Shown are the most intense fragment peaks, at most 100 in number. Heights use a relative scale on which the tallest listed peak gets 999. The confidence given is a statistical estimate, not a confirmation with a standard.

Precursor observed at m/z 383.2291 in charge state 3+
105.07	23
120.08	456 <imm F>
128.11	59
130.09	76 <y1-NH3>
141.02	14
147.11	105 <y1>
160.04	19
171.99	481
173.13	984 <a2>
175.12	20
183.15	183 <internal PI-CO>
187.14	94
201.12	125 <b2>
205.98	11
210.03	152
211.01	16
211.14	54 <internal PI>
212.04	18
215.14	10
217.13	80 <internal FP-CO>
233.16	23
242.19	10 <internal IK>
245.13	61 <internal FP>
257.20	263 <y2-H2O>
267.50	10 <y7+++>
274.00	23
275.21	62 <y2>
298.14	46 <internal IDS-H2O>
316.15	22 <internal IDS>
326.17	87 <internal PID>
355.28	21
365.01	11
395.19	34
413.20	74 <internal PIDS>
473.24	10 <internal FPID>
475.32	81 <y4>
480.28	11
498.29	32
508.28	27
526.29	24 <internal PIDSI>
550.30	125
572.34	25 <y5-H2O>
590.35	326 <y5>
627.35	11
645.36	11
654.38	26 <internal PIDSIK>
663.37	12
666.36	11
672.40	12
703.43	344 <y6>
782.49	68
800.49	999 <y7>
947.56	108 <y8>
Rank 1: SIFPIDSIKK
Probability correct: 99%
Formula: C54H90N12O15
Calculated monoisotopic mass: 1146.6649 Da
Error: +0.5 ppm
Share of listed intensity explained: 77%
Protein match: phosphoglucomutase (alpha-D-glucose-1,6-bisphosphate-dependent) (ACA1_042250, L8GV41)
Neutral mass: 1146.665 Da
Residues the ladder does not order: S1-I2, S7-I8

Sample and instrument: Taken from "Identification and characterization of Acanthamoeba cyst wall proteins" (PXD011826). Sample organism: Acanthamoeba castellanii str. Neff. Proteomic identification of cyst wall proteins of Acanthamoeba castellanii from purified mature cyst walls. Biological replicates were digested in solution or in gel with trypsin or chymotrypsin and analysed by LC-MS/MS to identify lectin families. Recorded for this sample: strain: Neff; material: purified mature cyst walls. Peptides were produced with trypsin as the protease.